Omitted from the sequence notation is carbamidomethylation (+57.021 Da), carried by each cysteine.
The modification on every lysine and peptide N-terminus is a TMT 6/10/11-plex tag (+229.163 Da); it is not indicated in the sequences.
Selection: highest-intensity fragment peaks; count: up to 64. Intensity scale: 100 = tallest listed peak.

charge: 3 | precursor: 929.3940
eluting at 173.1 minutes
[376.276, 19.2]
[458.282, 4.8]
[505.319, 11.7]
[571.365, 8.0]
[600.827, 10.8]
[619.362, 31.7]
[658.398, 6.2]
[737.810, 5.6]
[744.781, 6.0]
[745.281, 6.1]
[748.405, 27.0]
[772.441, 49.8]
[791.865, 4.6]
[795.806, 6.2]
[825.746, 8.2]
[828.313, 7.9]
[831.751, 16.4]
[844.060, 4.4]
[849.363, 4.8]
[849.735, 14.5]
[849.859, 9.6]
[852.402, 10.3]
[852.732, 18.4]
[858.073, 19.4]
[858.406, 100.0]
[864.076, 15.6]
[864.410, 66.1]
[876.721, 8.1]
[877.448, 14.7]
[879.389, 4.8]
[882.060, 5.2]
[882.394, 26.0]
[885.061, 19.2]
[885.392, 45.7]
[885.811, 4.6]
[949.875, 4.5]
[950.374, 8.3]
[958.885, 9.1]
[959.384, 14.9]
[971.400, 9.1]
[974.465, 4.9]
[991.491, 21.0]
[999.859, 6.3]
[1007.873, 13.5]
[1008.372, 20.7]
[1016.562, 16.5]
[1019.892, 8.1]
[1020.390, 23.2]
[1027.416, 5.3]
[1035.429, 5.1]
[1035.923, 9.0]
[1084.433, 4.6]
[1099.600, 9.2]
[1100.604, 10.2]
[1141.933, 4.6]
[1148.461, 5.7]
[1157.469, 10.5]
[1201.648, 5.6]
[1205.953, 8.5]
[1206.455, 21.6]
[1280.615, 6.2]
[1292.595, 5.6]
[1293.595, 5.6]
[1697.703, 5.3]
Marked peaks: y1 (376.276), b2 (458.282), y2 (505.319), b3 (571.365), y3 (619.362), b4 (658.398), y9++ (744.781), y9++ M+1 (745.281), y4 (748.405), b5 (772.441), y5 (877.448), y11++ (885.811), y13-H3PO4++ (958.885), y13-H3PO4++ M+1 (959.384), y6-NH3 (974.465), y6 (991.491), y13++ (1007.873), y13++ M+1 (1008.372), b7 (1016.562), b8-H2O (1099.600), b8-H2O M+1 (1100.604), b9-H2O (1280.615), b12-H3PO4 (1697.703)
Proposed sequence: DILSNPFTT[Phospho]S[Phospho]S[Phospho]YNEENEK
ID confidence: toss-up, 40%
Other candidates: DILSNPFT[Phospho]TS[Phospho]S[Phospho]YNEENEK, long shot, 35%; DILSNPFT[Phospho]T[Phospho]S[Phospho]SYNEENEK, long shot, 5%; DILSNPFT[Phospho]TSS[Phospho]Y[Phospho]NEENEK, long shot, 5%; something else, long shot, 15%
Measured neutral mass: 2785.160 Da

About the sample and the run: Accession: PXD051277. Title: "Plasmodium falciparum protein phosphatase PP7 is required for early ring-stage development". The material is from Plasmodium falciparum 3D7. The study examines the role of the calcium-dependent phosphatase PP7 in asexual blood-stage Plasmodium falciparum using a rapamycin-inducible DiCre gene disruption line. Schizonts from vehicle (DMSO) and rapamycin-treated PP7-HA:loxP parasites (five replicates each) were pooled into one TMT10plex set for phosphoproteomics, so each run mixes both conditions. Saponin-lysed schizont pellets, urea lysis, LysC/trypsin digestion, TMT10plex labelling and pooling, SMOAC (TiO2 then Fe-NTA) phosphopeptide enrichment, basic reversed-phase fractionation; Orbitrap Eclipse with HCD MS2 or SPS-MS3 acquisition. Experimental condition: strain: 3D7 DiCre PP7-HA:loxP; material: schizonts (saponin-lysed parasite pellet); medium: RPMI 1640 with Albumax II in human erythrocytes; extract: SMOAC phosphopeptide enrichment, basic reversed-phase fractionation; tmt channels: vehicle (DMSO) vs rapamycin-induced PP7 disruption, 5 each; fraction: fraction 4. The protein sample was treated with trypsin for digestion. Fragmentation was carried out by CID, with Orbitrap Eclipse as the instrument.